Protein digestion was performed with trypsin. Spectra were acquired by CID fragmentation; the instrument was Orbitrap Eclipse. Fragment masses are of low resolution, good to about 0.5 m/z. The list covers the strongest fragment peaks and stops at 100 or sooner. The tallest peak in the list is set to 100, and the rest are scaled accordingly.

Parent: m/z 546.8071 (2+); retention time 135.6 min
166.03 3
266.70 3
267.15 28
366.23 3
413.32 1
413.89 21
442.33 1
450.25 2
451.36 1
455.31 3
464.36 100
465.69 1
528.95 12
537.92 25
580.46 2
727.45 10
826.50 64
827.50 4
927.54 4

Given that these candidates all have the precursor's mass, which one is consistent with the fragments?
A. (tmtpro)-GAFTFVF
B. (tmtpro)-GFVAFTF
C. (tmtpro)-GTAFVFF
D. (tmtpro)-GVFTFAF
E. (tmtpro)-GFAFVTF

Selected: E, (tmtpro)-GFAFVTF. Matched fragment ions of the b and y series: 3 for A, 5 for B, 2 for C, 2 for D and 7 for E.

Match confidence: 0.98
Peak identities:
166.03,y_1
267.15,y_2
366.23,y_3
537.92,p-H2O(2+)
580.46,b_3
727.45,b_4
826.50,b_5
827.50,b_5 M+1
927.54,b_6